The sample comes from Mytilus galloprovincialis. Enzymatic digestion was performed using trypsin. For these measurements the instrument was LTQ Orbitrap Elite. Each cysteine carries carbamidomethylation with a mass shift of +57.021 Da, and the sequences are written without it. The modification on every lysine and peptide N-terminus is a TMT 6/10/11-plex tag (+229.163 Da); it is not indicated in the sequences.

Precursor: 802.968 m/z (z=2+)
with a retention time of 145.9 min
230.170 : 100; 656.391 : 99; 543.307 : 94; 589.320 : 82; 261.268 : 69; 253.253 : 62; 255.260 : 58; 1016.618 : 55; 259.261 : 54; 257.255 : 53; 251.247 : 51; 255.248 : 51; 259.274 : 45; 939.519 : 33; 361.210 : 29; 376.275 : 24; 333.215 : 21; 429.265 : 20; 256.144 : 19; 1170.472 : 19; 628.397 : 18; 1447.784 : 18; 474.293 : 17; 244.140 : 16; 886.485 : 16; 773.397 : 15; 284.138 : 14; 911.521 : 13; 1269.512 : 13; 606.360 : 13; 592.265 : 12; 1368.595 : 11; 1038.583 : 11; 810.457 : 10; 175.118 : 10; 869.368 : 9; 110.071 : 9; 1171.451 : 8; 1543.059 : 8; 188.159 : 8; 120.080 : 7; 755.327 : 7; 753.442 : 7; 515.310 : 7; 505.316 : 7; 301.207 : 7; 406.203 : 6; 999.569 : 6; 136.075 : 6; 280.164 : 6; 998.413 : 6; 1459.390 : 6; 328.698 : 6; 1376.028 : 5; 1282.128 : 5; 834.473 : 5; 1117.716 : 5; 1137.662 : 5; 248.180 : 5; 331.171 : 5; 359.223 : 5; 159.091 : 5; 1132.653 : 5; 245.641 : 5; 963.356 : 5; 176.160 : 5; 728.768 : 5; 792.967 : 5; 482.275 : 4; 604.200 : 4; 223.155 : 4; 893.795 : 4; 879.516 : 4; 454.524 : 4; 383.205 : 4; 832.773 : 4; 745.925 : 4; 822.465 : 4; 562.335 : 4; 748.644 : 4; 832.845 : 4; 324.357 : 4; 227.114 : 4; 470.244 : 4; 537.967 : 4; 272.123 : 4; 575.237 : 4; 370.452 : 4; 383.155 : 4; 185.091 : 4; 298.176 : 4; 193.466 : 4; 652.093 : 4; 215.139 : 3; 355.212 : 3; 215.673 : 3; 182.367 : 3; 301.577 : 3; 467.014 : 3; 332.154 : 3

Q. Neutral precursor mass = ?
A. By the relation M = (m/z − 1.00728) × 2, M is 1603.921 Da.

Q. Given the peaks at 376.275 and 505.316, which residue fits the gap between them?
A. They sit 129.041 apart, and that matches glutamate (E) (residue mass 129.043).

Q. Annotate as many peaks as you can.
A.
- 376.28: y1
- 505.32: y2
- 606.36: y3
- 1016.62: y7
- 361.21: b1
- 474.29: b2
- 589.32: b3
- 773.40: b5
- 886.49: b6
- 999.57: b7
- 333.22: a1
- 230.17: cleaved tag

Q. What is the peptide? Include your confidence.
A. MIDPSLLTEK
Assignment confidence: near certain
Likely also present: AQNLPWVVVGDENYGEGSSR, 3+, precursor 802.73. Ions: y1 175.12, y4 406.20, b2 429.27, b3 543.31, y6 592.27, b4 656.39, b5 753.44, y7 755.33, y8 869.37, b6 939.52, y9 998.41, b7 1038.58, b8 1137.66, y13 1368.60